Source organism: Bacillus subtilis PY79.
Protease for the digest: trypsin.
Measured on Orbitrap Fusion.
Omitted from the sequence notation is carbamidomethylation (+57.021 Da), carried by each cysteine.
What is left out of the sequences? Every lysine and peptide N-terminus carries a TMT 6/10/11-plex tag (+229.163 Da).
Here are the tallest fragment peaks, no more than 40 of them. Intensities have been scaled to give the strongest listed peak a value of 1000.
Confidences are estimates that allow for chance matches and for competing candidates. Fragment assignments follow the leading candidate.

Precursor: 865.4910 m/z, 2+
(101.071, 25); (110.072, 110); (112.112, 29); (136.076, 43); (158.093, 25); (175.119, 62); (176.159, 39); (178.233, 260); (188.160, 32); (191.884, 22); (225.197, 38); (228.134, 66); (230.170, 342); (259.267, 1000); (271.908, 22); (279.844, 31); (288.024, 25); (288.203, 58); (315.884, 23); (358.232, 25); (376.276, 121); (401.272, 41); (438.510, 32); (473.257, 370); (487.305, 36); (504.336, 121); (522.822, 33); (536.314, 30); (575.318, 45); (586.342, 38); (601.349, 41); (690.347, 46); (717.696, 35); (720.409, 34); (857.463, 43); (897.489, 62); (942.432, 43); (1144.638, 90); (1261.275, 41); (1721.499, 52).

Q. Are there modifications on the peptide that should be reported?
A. No, nothing to report.

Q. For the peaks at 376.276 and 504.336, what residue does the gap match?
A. Peak-to-peak difference 128.060; matches glutamine (Q), residue mass 128.059.

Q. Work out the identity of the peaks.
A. Imm-Q = 101.07, cleaved tag = 230.17, b2 = 358.23, y1 = 376.28, b3 = 473.26, y2-NH3 = 487.31, y2 = 504.34, b4 = 586.34, y3-H2O = 601.35, y4 = 720.41, b7 = 897.49, y8 = 1144.64

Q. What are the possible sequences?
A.
* GADIPVDITDQK - 99%

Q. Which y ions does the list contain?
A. y1, y2, y4 and y8.

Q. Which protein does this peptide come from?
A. Bifunctional protein PyrR (pyrR, P39765), residues 89 to 100.

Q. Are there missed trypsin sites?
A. Zero.

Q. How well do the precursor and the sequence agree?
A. Theoretical m/z 865.4905; mass error +0.6 ppm.